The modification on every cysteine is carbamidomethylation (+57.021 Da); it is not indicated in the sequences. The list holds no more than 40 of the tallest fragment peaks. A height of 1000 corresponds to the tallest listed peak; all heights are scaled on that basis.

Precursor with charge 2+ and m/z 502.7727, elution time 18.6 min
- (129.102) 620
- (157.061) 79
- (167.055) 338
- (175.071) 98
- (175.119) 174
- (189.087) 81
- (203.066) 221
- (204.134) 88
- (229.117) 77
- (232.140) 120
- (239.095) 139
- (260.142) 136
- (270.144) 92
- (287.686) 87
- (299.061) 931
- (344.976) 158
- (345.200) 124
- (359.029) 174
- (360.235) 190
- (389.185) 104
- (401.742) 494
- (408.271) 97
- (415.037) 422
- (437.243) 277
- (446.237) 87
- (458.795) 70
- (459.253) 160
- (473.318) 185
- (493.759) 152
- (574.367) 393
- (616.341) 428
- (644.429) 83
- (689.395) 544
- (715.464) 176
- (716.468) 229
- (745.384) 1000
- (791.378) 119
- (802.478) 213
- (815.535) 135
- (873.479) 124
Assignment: SDLDTLKGR
Match confidence: secure, 99%
PTMs: none; Explained intensity: 32%; Backbone bonds with an ion: 8 of 8; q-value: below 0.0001; Protein match: Triokinase/FMN cyclase (Tkfc, Q8VC30); Location: 40-48; Taxon: Mus musculus; Order not fixed by the main ion series: none
Peak assignments: 175.119 (y1), 232.140 (y2), 360.235 (y3), 473.318 (y4), 574.367 (y5), 287.686 (y5(2+)), 689.395 (y6), 345.200 (y6(2+)), 802.478 (y7), 401.742 (y7(2+)), 459.253 (y8(2+)), 203.066 (b2), 175.071 (a2)

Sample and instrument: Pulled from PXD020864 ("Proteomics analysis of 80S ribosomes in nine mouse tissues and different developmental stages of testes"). Organism of origin: Mus musculus. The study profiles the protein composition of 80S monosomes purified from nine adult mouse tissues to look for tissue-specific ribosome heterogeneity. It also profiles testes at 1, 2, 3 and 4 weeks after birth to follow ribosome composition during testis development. Recorded for this sample: material: liver; time: adult; extract: 80S ribosome (monosome) proteins. Enzyme used for proteolysis: trypsin. Tandem mass spectra were obtained on Orbitrap Fusion Lumos by means of HCD fragmentation.